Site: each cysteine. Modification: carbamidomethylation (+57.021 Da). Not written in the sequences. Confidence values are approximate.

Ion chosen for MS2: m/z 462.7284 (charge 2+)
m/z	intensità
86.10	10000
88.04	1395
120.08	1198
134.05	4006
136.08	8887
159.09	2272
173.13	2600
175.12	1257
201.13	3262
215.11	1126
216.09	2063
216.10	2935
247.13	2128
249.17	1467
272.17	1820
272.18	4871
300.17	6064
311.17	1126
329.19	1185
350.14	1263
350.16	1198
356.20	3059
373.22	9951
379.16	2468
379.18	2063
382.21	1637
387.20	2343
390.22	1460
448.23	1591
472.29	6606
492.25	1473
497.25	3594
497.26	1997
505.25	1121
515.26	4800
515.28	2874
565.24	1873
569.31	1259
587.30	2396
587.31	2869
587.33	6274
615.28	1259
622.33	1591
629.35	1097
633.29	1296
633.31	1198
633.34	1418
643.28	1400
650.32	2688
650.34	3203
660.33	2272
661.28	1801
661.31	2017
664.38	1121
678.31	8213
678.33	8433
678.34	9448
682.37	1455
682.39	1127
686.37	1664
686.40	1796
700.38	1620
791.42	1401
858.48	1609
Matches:
* WLSQYID - highly likely
Chemical formula: C44H61N9O13
Monoisotopic mass: 923.4389 Da
Mass error: +3.6 ppm
Share of listed intensity explained: 35%
Backbone bonds with an ion: 5 of 6
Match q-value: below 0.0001
Neutral mass: 923.442 Da
Residues the ladder does not order: W1-L2
Interpreted peaks:
86.10 → immonium L/I
134.05 → y1
136.08 → immonium Y
159.09 → immonium W
247.13 → y2
272.18 → a2
300.17 → b2
387.20 → b3
492.25 → internal-LSQY
497.25 → b4-H2O
515.26 → b4
660.33 → b5-H2O
661.31 → b5-NH3
678.33 → b5
791.42 → b6

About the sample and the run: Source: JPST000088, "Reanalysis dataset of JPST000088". In terms of species, the sample is from Homo sapiens. Digestion of the proteins employed trypsin. Acquisition instrument: TripleTOF 5600.